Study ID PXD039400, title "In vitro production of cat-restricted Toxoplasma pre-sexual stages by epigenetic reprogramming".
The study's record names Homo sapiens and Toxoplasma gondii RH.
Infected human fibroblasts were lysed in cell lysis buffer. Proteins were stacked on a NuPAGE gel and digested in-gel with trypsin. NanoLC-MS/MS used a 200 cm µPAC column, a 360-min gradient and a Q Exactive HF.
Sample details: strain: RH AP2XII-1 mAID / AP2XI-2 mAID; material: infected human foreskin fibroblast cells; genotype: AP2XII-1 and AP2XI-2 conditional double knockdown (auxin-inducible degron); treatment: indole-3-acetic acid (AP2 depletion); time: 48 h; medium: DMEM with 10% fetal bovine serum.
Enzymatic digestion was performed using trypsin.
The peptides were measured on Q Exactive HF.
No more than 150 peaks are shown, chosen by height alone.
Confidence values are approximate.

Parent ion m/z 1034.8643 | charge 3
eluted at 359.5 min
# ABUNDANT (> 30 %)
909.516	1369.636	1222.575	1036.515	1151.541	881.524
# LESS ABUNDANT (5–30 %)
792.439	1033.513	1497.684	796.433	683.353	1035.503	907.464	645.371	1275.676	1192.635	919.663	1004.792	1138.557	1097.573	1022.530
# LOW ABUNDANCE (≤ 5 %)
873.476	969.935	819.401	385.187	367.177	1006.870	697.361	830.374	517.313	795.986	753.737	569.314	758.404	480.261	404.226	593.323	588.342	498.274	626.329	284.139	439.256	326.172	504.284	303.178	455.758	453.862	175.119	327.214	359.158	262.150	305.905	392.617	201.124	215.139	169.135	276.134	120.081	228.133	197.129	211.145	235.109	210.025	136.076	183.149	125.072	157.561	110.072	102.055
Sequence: GLRPSGDLIPWTLAQQFADEDFGALTGAR (0.99)
Modifications: none
Calculated mass: 3101.5570 Da
Intensity explained: 80%
Bonds covered: 18 of 28
Species: Toxoplasma gondii
Neutral mass: 3101.571 Da
Order not fixed by the main ion series: G1-R3, P4-D7, P10-W11, T12-Q15, G27-A28
Matched peaks:
y1 175.12
y3 303.18
y4 404.23
y5 517.31
y6 588.34
y7 645.37
y8 792.44
y9 907.46
y10 1036.52
y11 1151.54
y12 1222.58
y13 1369.64
y14 1497.68
b3 327.21
b7 683.35
b8 796.43
b9 909.52
b11 1192.64
b12-H2O 1275.68
a9 881.52
internal-IP-CO 183.15
internal-TL-H2O 197.13
internal-IP 211.15
internal-TL 215.14
internal-QF 276.13
internal-PW 284.14
internal-PWT-H2O 367.18
internal-PWT 385.19
internal-DLIP 439.26
internal-IPWT 498.27
internal-PWTLA 569.31
Imm-E 102.06
Imm-F 120.08